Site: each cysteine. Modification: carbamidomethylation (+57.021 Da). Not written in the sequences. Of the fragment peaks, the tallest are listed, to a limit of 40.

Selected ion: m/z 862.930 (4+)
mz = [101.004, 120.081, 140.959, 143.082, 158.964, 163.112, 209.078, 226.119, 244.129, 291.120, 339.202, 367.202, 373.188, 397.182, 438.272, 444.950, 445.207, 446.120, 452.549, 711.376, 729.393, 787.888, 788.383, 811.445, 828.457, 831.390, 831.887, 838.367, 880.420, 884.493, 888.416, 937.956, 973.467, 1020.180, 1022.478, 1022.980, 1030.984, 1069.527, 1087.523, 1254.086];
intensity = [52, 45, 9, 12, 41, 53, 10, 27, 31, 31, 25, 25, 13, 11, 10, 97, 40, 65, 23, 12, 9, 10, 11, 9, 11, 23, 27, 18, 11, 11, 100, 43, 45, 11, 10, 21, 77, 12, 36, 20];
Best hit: AATFPLQVLGFEIDAVNSVQFSNHTGYAHWK via the M+1 peak 70%; or AATFPLQ(deam)VLGFEIDAVNSVQFSNHTGYAHWK 15%
Deamidation and a 13C precursor both add about 1 Da.
Source protein: Pyridoxal kinase (PDXK, O00764)
Observed mass: 3447.691 Da (M+1 peak)
What each peak is, taking the likeliest candidate: Imm-F 120.08, b2 143.08, b3-H2O 226.12, b3 244.13, PLQ internal 339.20, b4-H2O 373.19, PLQV internal 438.27, b7-H2O 711.38, b7 729.39, y13++ 787.89, y13++ M+1 788.38, b8-NH3 811.45, b8 828.46, y14++ 831.39, y14++ M+1 831.89, y15++ 888.42, y16++ 937.96, y17++ 973.47, y18-NH3++ 1022.48, y18-NH3++ M+1 1022.98, y18++ 1030.98, y19++ 1087.52, y22++ 1254.09

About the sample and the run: This one is from Homo sapiens. Kinase enrichment with multidrug inhibitor beads (MIB), tryptic digestion, LC-MS/MS on a 2 m monolithic silica-C18 column with a Q Exactive, data-dependent acquisition. Experimental condition: extract: multidrug inhibitor bead kinase enrichment; method: 2 m monolithic silica-C18 column, Q Exactive. The proteins had been digested by trypsin. Peptides were fragmented with HCD.